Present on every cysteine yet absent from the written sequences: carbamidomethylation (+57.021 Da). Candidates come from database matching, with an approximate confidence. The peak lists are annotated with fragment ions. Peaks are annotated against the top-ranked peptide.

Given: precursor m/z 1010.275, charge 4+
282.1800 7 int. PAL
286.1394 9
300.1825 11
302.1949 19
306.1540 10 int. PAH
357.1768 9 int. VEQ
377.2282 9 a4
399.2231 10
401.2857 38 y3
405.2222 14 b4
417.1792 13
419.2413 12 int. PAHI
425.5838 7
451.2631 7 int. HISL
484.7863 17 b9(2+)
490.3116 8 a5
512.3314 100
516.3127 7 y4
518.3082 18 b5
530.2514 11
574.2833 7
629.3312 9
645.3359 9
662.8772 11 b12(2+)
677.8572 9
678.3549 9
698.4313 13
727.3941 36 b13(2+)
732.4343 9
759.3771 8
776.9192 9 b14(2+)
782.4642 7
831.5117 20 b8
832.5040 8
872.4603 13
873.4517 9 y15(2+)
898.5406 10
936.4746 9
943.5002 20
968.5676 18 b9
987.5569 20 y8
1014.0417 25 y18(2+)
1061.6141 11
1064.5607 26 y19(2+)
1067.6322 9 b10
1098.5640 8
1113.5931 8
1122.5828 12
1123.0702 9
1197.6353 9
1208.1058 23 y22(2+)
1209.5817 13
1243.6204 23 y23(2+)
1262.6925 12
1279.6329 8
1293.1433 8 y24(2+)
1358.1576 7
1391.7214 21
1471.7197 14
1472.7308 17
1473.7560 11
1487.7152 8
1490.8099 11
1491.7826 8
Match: VPAHISLLHVEQEVAGDDTPALQSVLESDSVREDLLR
Assignment confidence: 0.90
Modifications: none; Elemental formula: C174H285N49O61; Share of listed intensity explained: 44%; Bonds covered: 15 of 36; Order taken from the database: V1-H4, S6-L8, E11-Q12, G16-D18, P20-L22, Q23-D29, S30-E33, L35-R37

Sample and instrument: Organism(s): Homo sapiens. The sample: material: eutopic endometrial stromal cells; method: SILAC spike-in standard, Q Exactive LC-MS/MS. Digestion enzyme: trypsin. Fragmentation: HCD.